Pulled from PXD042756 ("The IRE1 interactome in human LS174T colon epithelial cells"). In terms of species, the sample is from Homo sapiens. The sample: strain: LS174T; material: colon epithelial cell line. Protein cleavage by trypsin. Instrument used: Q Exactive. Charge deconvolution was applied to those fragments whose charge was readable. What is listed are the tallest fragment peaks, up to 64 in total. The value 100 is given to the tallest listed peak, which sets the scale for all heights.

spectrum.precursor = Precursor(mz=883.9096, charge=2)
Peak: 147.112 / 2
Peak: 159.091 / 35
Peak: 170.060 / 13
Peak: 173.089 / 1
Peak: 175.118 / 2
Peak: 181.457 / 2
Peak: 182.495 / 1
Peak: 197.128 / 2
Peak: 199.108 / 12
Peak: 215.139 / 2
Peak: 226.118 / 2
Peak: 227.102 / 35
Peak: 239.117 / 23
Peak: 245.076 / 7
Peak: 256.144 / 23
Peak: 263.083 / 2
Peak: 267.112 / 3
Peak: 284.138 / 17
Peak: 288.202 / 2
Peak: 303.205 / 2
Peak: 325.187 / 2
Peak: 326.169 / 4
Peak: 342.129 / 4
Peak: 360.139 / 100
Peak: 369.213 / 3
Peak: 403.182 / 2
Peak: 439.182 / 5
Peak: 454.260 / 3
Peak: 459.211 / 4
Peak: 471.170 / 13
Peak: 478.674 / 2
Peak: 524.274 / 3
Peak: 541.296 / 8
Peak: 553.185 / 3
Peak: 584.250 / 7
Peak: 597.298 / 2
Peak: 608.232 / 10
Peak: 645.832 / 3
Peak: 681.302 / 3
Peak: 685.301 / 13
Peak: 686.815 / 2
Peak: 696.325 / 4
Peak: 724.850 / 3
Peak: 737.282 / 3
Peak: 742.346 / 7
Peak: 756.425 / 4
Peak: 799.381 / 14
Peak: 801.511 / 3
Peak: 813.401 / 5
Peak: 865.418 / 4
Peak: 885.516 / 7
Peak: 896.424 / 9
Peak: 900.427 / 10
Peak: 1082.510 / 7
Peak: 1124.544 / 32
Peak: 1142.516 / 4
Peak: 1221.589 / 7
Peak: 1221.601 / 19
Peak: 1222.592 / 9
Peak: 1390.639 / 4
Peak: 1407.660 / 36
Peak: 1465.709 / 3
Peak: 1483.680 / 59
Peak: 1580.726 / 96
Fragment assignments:
159.091 → W immonium
197.128 → internal VP
199.108 → internal PE-CO
227.102 → internal PE
245.076 → y2-H2O
256.144 → a2
263.083 → y2
284.138 → b2
326.169 → internal PEV
342.129 → y3-H2O
360.139 → y3
439.182 → internal PPED
459.211 → y4
471.170 → internal PEDE
584.250 → internal PEDEI
681.302 → internal PPEDEI
685.301 → y6
742.346 → y13++
813.401 → y7
900.427 → y8
1082.510 → b9
1124.544 → y10-H2O
1390.639 → b12-NH3
1407.660 → b12
1483.680 → y13
1580.726 → y14
Assignment: WPPEDEISKPEVPED [99%]
Modified residues: none; Monoisotopic mass: 1765.8047 Da; Mass error: -0.0 ppm; Cleavages seen: 8 of 14; Protein: LIM domain and actin-binding protein 1 (LIMA1, Q9UHB6); Precursor neutral mass: 1765.805 Da; Peptide ends: one end was not made by the enzyme